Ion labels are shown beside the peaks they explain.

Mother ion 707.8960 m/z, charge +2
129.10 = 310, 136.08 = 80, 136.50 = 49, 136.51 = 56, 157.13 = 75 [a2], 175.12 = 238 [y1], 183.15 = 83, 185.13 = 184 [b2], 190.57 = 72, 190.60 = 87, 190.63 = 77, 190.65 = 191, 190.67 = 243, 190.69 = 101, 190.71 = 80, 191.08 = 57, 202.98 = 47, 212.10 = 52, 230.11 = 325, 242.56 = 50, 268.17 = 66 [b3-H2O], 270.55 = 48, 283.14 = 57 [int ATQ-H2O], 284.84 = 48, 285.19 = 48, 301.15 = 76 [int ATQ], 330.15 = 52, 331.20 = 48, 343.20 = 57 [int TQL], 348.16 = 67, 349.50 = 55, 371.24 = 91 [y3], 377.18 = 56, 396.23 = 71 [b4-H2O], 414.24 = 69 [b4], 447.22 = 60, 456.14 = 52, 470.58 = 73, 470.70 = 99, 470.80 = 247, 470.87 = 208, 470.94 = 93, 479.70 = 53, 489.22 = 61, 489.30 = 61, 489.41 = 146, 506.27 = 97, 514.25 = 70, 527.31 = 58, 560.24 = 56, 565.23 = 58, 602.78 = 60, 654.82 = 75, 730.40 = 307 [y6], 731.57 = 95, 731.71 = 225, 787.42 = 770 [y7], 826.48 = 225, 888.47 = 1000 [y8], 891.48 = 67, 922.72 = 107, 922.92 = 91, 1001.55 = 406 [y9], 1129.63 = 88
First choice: LATQLTGPVM(+31.99)PVR
Confidence: strong, 85%
PTMs: dioxidation on M10; Elemental formula: C61H107N17O19S; Theoretical neutral mass: 1413.7650 Da; Precursor error: +8.8 ppm; Cleavages seen: 7 of 12; Protein's organism: Homo sapiens; Observed mass: 1413.777 Da

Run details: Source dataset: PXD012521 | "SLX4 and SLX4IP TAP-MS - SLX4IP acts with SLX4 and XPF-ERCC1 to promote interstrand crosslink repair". Species sampled: Homo sapiens. The sample: strain: HEK293T; material: cells; treatment: mitomycin C; dose: 100 ng/ml; time: 24 h; extract: tandem affinity purification (streptavidin and S-protein beads). Enzyme used for proteolysis: trypsin. Fragmentation: HCD; instrument: Q Exactive.